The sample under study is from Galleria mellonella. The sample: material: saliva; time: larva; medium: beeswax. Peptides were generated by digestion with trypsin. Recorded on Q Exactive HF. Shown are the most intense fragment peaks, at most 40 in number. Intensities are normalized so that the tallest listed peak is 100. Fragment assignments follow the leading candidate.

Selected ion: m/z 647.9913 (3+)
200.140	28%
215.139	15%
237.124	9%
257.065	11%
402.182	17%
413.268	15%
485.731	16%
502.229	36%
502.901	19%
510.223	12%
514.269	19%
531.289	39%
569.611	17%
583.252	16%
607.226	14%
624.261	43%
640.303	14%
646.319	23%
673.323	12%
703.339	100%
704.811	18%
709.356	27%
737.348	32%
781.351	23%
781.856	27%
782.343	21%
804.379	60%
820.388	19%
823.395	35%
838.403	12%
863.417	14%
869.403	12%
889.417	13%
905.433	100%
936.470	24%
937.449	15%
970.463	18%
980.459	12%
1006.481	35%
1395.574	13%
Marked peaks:
- 531.289: y4
- 646.319: y5
- 703.339: y6
- 804.379: y7
- 905.433: y8
- 1006.481: y9
- 200.140: b2
- 709.356: b7
- 823.395: b8
- 936.470: b9
- 514.269: y4-NH3
- 215.139: int(LT)
- 510.223: int(PPAED)
- 624.261: int(PPAEDN)
Proposed sequence: AKPPAEDNLTTTGDNLER (99%)
Calculated mass: 1940.9439 Da
Cleavages seen: 9 of 17
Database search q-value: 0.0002
Protein's organism: Galleria mellonella
Order taken from the database: A1-K2, P3-D7, N15-R18